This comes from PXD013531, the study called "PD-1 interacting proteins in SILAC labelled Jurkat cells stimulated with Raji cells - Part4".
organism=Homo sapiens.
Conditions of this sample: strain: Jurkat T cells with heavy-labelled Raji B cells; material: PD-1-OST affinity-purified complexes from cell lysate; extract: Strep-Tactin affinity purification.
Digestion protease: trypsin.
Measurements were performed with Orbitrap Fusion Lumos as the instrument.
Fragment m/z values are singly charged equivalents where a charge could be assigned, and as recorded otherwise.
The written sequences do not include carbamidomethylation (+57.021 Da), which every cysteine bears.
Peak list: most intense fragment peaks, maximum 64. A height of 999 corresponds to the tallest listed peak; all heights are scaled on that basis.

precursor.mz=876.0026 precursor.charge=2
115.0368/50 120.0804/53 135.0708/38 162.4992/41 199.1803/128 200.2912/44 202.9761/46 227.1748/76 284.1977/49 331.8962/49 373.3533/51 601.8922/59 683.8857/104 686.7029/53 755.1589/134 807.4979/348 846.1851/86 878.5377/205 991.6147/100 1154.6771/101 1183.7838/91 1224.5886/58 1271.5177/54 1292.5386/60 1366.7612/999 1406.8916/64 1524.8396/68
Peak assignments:
- y7, 807.50
- y8, 878.54
- y9, 991.61
- y10, 1154.68
- y12, 1366.76
- y12(2+), 683.89
- y14, 1524.84
- b2, 227.17
- b3, 284.20
- a2, 199.18
Best match: ILGTPDYLAPELLLGR(+10)
Estimated confidence: 90%
Modified residues: a heavy SILAC label on R16
Explained intensity: 68%
Cleavages seen: 7 of 15
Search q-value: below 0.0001
From protein: Serine/threonine-protein kinase greatwall (MASTL, Q96GX5)
Residues: 738-753
Species: Homo sapiens
Observed mass: 1749.991 Da
Residues whose order the peaks leave open: P5-D6, P10-R16